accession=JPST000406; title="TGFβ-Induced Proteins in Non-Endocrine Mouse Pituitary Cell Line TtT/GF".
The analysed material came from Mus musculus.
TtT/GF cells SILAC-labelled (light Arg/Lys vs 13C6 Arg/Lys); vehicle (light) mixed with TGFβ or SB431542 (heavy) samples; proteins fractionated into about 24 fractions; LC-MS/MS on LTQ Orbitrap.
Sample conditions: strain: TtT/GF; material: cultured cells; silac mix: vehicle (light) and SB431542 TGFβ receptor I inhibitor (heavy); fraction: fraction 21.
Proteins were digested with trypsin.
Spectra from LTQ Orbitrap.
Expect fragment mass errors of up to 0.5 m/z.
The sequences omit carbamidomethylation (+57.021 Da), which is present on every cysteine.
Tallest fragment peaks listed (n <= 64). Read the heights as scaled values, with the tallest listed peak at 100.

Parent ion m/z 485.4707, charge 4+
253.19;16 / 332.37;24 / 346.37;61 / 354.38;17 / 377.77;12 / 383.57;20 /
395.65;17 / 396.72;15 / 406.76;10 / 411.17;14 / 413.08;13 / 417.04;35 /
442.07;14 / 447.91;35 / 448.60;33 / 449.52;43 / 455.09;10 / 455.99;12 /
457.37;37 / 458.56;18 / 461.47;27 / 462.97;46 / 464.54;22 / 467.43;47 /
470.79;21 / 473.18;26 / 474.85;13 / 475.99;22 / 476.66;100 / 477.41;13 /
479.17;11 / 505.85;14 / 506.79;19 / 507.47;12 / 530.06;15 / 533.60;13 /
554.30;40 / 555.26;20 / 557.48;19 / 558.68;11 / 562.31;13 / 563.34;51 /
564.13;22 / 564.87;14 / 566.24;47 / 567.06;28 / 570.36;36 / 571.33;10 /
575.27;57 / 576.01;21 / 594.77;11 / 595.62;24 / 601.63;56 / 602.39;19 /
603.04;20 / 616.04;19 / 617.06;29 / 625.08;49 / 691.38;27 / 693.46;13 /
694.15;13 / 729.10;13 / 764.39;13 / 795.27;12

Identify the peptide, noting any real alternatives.
  HDVMAHVHTFGHCCPK[Label:13C(6)] | almost certain

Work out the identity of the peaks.
570.36 y4
764.39 y6
506.79 y8++
575.27 y9++
625.08 y10++
417.04 y10+++
693.46 y11++
462.97 y11+++
729.10 y12++
563.34 y14+++
601.63 y15+++
253.19 b2
554.30 b5
691.38 b6
346.37 b6++
464.54 b8++
617.06 b11++
457.37 b12+++
555.26 b5 M+1
571.33 y4 M+1